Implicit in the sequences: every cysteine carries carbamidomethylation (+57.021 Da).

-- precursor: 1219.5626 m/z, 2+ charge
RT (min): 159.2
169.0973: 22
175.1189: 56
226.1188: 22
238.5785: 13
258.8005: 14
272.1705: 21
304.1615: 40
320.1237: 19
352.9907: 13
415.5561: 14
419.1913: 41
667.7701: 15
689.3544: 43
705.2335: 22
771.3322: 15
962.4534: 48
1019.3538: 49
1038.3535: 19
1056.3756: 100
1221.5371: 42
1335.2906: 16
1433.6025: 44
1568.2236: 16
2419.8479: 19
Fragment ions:
mz,ion
175.12,y1 +R
689.35,y6
962.45,y9 +GTD
1221.54,y12 +GSD
1433.60,y14 +PD
304.16,b3 +VGF
419.19,b4 +D
320.12,int(GFD)
Candidate: VGFDVMGIWPDGSDGTDVNSVDR
Conf.: 90%
Runners-up: none in contention
Molecular formula: C104H156N28O38S
Error: +10.3 ppm
Backbone bonds with an ion: 7 of 22
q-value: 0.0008
Protein match: EML-like second beta-propeller domain-containing protein (CHLRE_06g303400v5, A0A2K3DR49)

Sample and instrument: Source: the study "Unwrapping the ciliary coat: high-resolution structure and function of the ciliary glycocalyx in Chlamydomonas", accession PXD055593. The origin of the sample is Chlamydomonas reinhardtii. The study characterises the ciliary glycocalyx of Chlamydomonas reinhardtii, whose main component is the mucin-like glycoprotein FMG1B, using cryo-EM, cryo-ET and proteomics, and compares wild type with fmg1b and fmg1a-fmg1b mutants. The runs deposited here are in-source CID LC-MS/MS analyses of isolated cilia from the wild-type strain, used to identify N-glycosites of FMG1B. Recorded for this sample: strain: M32; genotype: wild type; material: isolated cilia. Enzyme used for proteolysis: trypsin. MS2 spectra: HCD, acquired on Q Exactive HF.